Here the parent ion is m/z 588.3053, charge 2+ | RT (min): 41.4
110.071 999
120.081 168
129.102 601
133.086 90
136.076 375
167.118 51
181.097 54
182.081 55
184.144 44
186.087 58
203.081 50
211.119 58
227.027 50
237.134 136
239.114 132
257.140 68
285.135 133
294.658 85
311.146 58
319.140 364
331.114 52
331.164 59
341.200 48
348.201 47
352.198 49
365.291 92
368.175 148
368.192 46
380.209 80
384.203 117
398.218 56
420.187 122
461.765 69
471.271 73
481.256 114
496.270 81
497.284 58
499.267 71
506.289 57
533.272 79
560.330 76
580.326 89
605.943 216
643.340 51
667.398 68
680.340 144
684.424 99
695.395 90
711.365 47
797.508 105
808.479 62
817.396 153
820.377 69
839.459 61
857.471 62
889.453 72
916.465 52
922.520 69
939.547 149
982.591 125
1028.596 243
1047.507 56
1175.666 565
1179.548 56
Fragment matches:
- 110.07: immonium H
- 136.08: immonium Y
- 319.14: y2+
- 120.08: immonium F
- 817.40: y6+
- 368.18: internal MVH
- 680.34: y5+
- 420.19: y3+
- 384.20: internal VHF
- 496.27: b4+
- 533.27: y4+
- 499.27: internal HFLT
- 857.47: b7+
- 839.46: b7-H2O+
- 497.28: internal VHFL
- 1047.51: y8+
- 398.22: internal HFL
- 182.08: y1+
- 916.47: y7+
- 643.34: b5+
- 352.20: internal LTH
- 341.20: b3-H2O+
Best match: KMVHFLTHY (confident)
Molecular formula: C56H82N14O12S
Calculated mass: 1174.5957 Da
Precursor error: +0.3 ppm
Bond coverage: 8 of 8
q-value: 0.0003
Protein match: PAT complex subunit CCDC47 (CCDC47, Q96A33)
Position in protein: 316-324
Protein's organism: Homo sapiens
Observed mass: 1174.596 Da
Order not fixed by the main ion series: none

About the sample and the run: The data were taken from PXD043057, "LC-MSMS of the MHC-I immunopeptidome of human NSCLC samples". Derived from Homo sapiens. A protease was not used on the sample before the peptides were measured. Source instrument: orbitrap.